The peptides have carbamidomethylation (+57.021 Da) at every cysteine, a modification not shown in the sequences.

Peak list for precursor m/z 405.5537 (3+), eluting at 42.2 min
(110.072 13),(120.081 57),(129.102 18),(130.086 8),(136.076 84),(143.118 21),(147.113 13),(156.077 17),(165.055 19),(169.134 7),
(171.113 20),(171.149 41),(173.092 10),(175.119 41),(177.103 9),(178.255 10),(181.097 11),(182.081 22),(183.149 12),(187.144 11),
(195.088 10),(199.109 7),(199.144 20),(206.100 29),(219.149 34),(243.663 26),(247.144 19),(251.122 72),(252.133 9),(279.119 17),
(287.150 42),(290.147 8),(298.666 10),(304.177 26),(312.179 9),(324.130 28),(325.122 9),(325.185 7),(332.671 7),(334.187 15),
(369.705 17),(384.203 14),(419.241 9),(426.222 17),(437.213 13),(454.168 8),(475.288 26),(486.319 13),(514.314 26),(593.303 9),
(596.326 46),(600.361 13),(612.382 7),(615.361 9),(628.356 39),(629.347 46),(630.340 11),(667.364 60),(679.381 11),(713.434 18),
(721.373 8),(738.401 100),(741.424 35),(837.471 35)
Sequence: MFVVAAGLNHR (confidence 99%)
Modified residues: none; Error: +0.2 ppm; Explained intensity: 37%; Backbone bonds with an ion: 8 of 10; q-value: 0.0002; Precursor neutral mass: 1213.639 Da; Residues whose order the peaks leave open: M1-F2, G7-L8
Assigned peaks: 110.072 -> immonium H | 120.081 -> immonium F | 175.119 -> y1 | 251.122 -> a2 | 279.119 -> b2 | 298.666 -> y5(2+) | 312.179 -> y2 | 334.187 -> y6(2+) | 369.705 -> y7(2+) | 419.241 -> y8(2+) | 426.222 -> y3 | 596.326 -> y5 | 667.364 -> y6 | 721.373 -> y7-17 | 738.401 -> y7 | 837.471 -> y8

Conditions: This sample is of Moorella thermoacetica ATCC 39073 origin. Sample conditions: strain: ATCC 39073. Proteolysis was carried out with trypsin. Instrument used: Orbitrap Fusion Lumos. Fragmentation used: HCD.